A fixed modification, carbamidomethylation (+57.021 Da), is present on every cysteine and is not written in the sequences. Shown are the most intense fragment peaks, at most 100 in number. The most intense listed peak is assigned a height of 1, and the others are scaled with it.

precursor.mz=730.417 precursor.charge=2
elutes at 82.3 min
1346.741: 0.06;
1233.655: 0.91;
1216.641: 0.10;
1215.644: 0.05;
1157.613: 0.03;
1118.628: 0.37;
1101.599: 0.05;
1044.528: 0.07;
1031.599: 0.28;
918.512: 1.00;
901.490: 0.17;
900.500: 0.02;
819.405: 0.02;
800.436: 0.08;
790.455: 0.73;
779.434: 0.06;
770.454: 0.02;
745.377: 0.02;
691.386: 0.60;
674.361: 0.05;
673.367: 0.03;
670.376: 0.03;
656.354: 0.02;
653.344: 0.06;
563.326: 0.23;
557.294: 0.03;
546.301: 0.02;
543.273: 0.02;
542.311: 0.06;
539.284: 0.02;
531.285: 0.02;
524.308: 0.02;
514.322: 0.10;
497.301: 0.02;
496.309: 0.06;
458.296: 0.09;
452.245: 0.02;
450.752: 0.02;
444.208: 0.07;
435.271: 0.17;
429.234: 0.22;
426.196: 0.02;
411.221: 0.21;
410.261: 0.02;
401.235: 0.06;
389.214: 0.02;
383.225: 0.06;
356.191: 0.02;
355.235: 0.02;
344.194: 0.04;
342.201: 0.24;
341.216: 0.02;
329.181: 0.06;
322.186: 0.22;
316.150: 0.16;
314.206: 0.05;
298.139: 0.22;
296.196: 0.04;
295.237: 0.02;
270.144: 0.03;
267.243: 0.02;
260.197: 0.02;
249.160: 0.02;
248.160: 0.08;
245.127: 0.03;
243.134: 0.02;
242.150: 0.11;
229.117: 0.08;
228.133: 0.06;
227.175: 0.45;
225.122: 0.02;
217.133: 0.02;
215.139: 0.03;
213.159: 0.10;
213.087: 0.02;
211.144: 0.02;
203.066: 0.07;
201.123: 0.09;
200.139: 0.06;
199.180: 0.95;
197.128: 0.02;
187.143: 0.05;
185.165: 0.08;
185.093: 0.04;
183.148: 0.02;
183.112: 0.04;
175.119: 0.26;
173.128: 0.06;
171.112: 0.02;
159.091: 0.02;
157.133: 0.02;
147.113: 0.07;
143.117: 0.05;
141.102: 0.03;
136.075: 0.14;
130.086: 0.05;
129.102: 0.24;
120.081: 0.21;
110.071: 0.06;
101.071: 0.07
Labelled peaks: 175.119 y1 +R, 322.186 y2 +F, 435.271 y3 +L, 563.326 y4 +Q, 691.386 y5 +Q, 790.455 y6 +V, 918.512 y7 +Q, 1031.599 y8 +L, 1118.628 y9 +S, 1233.655 y10 +D, 1346.741 y11 +L, 227.175 b2 +LL, 342.201 b3 +D, 429.234 b4 +S, 542.311 b5 +L, 670.376 b6 +Q, 546.301 y4-NH3, 674.361 y5-NH3, 901.490 y7-NH3, 1101.599 y9-NH3, 1215.644 y10-H2O, 411.221 b4-H2O, 524.308 b5-H2O, 653.344 b6-NH3, 199.180 a2, 314.206 a3, 401.235 a4, 514.322 a5, 173.128 int SL-CO, 183.112 int SL-H2O, 200.139 int QV-CO, 201.123 int SL, 203.066 int DS, 228.133 int QV, 229.117 int LD, 242.150 int LQ, 298.139 int LDS-H2O, 316.150 int LDS, 329.181 int SLQ, 341.216 int LQV, 356.191 int QVQ, 389.214 int QLF, 444.208 int DSLQ, 101.071 Q immonium, 120.081 F immonium
Assignment: LLDSLQVQQLFR, probability 0.99
PTMs: none
Chemical formula: C66H110N18O19

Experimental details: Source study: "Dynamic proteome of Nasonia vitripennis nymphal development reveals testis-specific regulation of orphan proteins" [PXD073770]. The biological source of the sample is Nasonia vitripennis. Enzyme used for proteolysis: trypsin. Spectra from Q Exactive HF.